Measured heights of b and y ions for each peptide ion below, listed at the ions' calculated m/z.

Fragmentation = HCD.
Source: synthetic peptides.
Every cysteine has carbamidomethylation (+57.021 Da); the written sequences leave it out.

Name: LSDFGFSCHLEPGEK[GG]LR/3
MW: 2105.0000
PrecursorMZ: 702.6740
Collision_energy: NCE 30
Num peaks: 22
175.1190 10 y1
201.1234 27 b2
288.2030 2 y2
316.1503 23 b3
407.2325 13 y6^2
530.3409 6 y3
596.8253 11 y9^2
659.3835 2 y4
676.8406 9 y10^2
716.4050 8 y5
720.3566 20 y11^2
793.8908 16 y12^2
813.4577 100 y6
822.4016 60 y13^2
895.9358 37 y14^2
942.5003 36 y7
953.4492 50 y15^2
996.9653 54 y16^2
1051.4302 6 b9
1055.5844 19 y8
1192.6433 8 y9
1293.5569 2 b11

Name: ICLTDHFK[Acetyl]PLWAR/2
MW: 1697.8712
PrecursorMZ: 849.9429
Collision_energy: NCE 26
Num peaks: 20
175.1190 12 y1
246.1561 10 y2
274.1220 42 b2
480.2767 8 y7^2
548.8062 32 y8^2
606.3196 10 y9^2
642.3722 98 y5
656.8435 47 y10^2
713.3855 50 y11^2
740.3396 27 b6
793.4008 100 y12^2
812.4777 59 y6
887.4080 16 b7
959.5461 58 y7
1057.5135 66 b8
1096.6051 52 y8
1211.6320 25 y9
1267.6504 10 b10
1312.6797 14 y10
1425.7638 27 y11

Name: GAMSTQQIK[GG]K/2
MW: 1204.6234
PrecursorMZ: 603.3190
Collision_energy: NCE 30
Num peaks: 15
129.0659 10 b2
147.1128 9 y1
260.1064 23 b3
347.1384 14 b4
389.2507 74 y2
448.1860 8 b5
473.7694 9 y7^2
502.3347 35 y3
539.2897 21 y8^2
574.8082 18 y9^2
630.3933 30 y4
758.4519 30 y5
859.4996 57 y6
946.5316 100 y7
1077.5721 15 y8

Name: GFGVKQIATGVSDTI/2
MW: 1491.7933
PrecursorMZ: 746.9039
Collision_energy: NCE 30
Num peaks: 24
132.1019 15 y1
205.0972 13 b2
233.1496 100 y2
262.1186 27 b3
348.1765 10 y3
361.1870 26 b4
435.2086 13 y4
480.2691 21 b10^2
489.2820 8 b5
529.8033 11 b11^2
573.3193 25 b12^2
591.2985 6 y6
617.3406 35 b6
681.3566 35 b14^2
692.3461 16 y7
730.4246 57 b7
763.3832 13 y8
801.4617 70 b8
902.5094 48 b9
959.5309 72 b10
1058.5994 90 b11
1132.6208 12 y11
1145.6313 16 b12
1260.6583 29 b13

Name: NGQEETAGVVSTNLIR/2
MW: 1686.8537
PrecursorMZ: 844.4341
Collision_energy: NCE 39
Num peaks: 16
172.0717 37 b2
175.1190 85 y1
288.2030 14 y2
300.1302 43 b3
401.2871 11 y3
429.1729 9 b4
515.3300 6 y4
616.3777 14 y5
703.4097 48 y6
802.4781 67 y7
901.5466 17 y8
958.5680 100 y9
1029.6051 62 y10
1130.6528 53 y11
1259.6954 32 y12
1388.7380 24 y13

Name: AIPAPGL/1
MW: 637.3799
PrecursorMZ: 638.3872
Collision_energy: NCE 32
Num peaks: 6
185.1284 3 b2
282.1812 6 b3
286.1761 100 y3
353.2183 2 b4
357.2133 4 y4
454.2660 18 y5

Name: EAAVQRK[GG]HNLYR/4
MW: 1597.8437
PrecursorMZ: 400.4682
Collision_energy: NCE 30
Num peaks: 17
175.1190 15 y1
283.1583 1 y4^2
338.1823 24 y2
351.6877 6 y5^2
367.5406 4 y7^3
410.2268 25 y8^3
443.2496 65 y9^3
451.2664 26 y3
466.9286 100 y10^3
472.7567 3 y6^2
490.6077 24 y11^3
550.8073 14 y7^2
565.3093 52 y4
614.8365 68 y8^2
664.3707 24 y9^2
699.8893 4 y10^2
702.3682 9 y5

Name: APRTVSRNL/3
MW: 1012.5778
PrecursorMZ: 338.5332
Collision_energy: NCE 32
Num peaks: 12
132.1019 4 y1
246.1448 3 y2
325.1983 4 b3
384.7274 5 b7^2
402.2459 6 y3
423.2512 14 y7^2
441.7488 6 b8^2
471.7776 100 y8^2
489.2780 51 y4
525.3143 1 b5
588.3464 9 y5
689.3940 21 y6

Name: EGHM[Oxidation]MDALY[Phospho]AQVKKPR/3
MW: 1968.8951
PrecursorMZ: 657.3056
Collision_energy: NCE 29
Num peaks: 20
175.1190 67 y1
264.6844 12 y4^2
272.1717 71 y2
314.2187 25 y5^2
324.1302 62 b3
400.2667 63 y3
413.7665 17 y7^2
471.1656 19 b4
528.3616 81 y4
535.2814 35 y8^2
572.6956 33 b9^2
591.8234 25 y9^2
627.3419 98 y10^2
684.8554 63 y11^2
750.3757 100 y12^2
755.4886 37 y6
788.2702 17 b7
823.8934 58 y13^2
826.5258 25 y7
1069.5554 12 y8

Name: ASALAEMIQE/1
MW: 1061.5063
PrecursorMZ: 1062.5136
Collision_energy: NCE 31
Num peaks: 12
159.0764 4 b2
230.1135 21 b3
276.1190 44 y2
343.1976 57 b4
389.2031 17 y3
414.2347 44 b5
520.2435 8 y4
543.2773 100 b6
649.2861 3 y5
674.3178 87 b7
787.4019 15 b8
915.4604 3 b9

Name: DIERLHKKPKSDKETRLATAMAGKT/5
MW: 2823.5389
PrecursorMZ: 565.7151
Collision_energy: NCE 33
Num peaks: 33
120.0655 36 y1
229.1183 6 b2
248.1605 7 y2
254.1334 4 y5^2
305.1819 7 y3
376.2191 15 y4
382.7061 5 b6^2
415.9191 5 b10^3
446.7536 19 b7^2
483.2720 11 b12^3
507.2596 7 y5
510.8011 18 b8^2
514.2620 8 b4
525.9704 9 b13^3
560.8108 7 y11^2
568.9846 5 b14^3
602.3243 7 y17^3
602.6671 6 b15^3
623.3749 11 b10^2
625.3321 11 y12^2
627.3461 8 b5
689.3796 4 y13^2
716.0746 5 b18^3
724.4044 13 b12^2
749.7571 21 b19^3
773.4362 100 b20^3
817.1163 41 b21^3
840.7953 9 b22^3
852.9732 5 b14^2
859.8025 7 b23^3
892.4999 6 b7
1020.5949 11 b8
1159.6506 7 b20^2

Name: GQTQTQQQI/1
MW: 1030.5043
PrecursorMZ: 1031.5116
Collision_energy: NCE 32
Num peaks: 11
132.1019 8 y1
186.0873 100 b2
260.1605 30 y2
287.1350 68 b3
388.2191 35 y3
415.1936 56 b4
516.2413 53 b5
617.3253 12 y5
644.2998 36 b6
772.3584 40 b7
900.4170 18 b8

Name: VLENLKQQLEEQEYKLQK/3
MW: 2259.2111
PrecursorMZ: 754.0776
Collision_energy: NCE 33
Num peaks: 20
147.1128 31 y1
213.1598 100 b2
275.1714 20 y2
342.2024 50 b3
388.2554 35 y3
516.3504 31 y4
654.3457 12 y10^2
679.4138 45 y5
697.4243 9 b6
791.4096 13 b13^2
808.4564 38 y6
936.5149 36 y7
960.0153 18 y15^2
1024.5366 25 y16^2
1065.5575 53 y8
1081.0786 17 y17^2
1194.6001 43 y9
1307.6842 23 y10
1435.7427 16 y11
1563.8013 12 y12

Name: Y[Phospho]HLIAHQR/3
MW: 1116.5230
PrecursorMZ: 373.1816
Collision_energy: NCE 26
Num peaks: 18
175.1190 24 y1
220.6219 89 y3^2
256.1404 38 y4^2
303.1775 100 y2
312.6824 23 y5^2
369.2245 42 y6^2
381.0959 86 b2
408.1836 10 b6^2
437.7539 24 y7^2
440.2365 93 y3
472.2129 2 b7^2
494.1799 74 b3
511.2736 69 y4
607.2640 68 b4
624.3576 15 y5
678.3011 57 b5
737.4417 5 y6
815.3600 2 b6